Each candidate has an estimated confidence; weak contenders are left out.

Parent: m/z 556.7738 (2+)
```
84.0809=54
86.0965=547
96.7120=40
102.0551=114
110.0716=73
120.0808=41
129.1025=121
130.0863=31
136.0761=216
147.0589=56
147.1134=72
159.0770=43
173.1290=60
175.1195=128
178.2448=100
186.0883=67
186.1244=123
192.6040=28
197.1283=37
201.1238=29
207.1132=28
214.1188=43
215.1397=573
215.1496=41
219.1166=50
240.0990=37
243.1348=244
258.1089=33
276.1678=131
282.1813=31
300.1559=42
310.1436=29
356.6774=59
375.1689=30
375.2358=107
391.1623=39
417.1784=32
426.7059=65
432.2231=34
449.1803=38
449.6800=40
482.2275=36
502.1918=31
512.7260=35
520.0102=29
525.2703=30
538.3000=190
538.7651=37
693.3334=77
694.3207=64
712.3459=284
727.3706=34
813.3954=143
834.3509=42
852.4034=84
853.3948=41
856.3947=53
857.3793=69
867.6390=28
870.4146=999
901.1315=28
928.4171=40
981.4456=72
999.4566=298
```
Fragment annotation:
ion	m/z
y1	175.12
y2	276.17
y3	375.24
y4	538.30
y5	712.35
y5^2+	356.68
y6	813.40
y7	870.41
y8	999.46
b2	243.13
b3	300.16
y7-18	852.40
y7-17	853.39
y7-18^2+	426.71
y8-18	981.45
a2	215.14
int GT	159.08
int VT-28	173.13
int VT	201.12
L/I immonium	86.10
E immonium	102.06
Y immonium	136.08
Ranking:
1) LEGTC(pam)YVTR 90%
Modified residues: propionamide on C5 | Error: -0.1 ppm

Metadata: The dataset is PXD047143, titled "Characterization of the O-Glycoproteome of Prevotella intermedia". The sample comes from Prevotella intermedia ATCC 25611 = DSM 20706. The sample: strain: ATCC 25611. Digestion protease: trypsin. Fragment spectra were generated by HCD and measured on Orbitrap Fusion Lumos.